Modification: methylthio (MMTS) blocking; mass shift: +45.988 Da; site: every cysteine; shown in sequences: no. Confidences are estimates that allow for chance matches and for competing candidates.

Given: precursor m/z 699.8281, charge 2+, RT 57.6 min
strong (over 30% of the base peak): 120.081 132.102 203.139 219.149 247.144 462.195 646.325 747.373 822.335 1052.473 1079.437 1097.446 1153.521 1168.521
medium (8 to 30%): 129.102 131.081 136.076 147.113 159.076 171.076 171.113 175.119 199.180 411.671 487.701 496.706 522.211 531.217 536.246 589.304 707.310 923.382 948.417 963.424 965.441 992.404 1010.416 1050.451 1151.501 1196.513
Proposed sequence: RDTYGNDTSSVAL - confident
Explained intensity: 46%
Cleavages seen: 8 of 12
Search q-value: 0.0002
Observed mass: 1397.642 Da
Peptide ends: one end was not made by the enzyme
Fragment annotation: 1079.437 (b10-H2O), 822.335 (b7), 1097.446 (b10), 462.195 (b8++), 203.139 (y2), 1168.521 (a11), 132.102 (y1), 411.671 (b7++), 1196.513 (b11), 707.310 (b6), 923.382 (b8), 536.246 (b4), 992.404 (b9-H2O), 1010.416 (b9), 496.706 (b9-H2O++), 171.113 (internal-VA), 136.076 (imm(Y))

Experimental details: The sample derives from Marchantia polymorpha. The digest was prepared with trypsin. The instrument was Orbitrap Exploris 480, and the fragmentation method was HCD.